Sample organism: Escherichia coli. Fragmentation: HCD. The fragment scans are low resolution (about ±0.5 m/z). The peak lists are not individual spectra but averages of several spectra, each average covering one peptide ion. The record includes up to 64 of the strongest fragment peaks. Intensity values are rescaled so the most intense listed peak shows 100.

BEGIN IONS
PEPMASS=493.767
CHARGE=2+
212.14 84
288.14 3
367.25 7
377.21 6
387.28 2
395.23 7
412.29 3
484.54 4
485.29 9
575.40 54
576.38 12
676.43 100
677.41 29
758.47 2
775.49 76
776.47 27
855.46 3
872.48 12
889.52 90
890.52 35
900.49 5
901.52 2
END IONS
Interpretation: PNVTADITR
Confidence: high, 99%
Lower-ranked matches: none
Modified residues: none
Formula: C41H71N13O15
Residues the ladder does not order: A5-R9
Assignments: y6 676.43; y8 889.52; b2 212.14; y7 775.49; y5 575.40; y8 isotope 890.52; y6 isotope 677.41; y7 isotope 776.47; y8-NH3 872.48; y5 isotope 576.38; b4-NH3 395.23; y5(2+) 288.14; b4 412.29; y7-NH3 758.47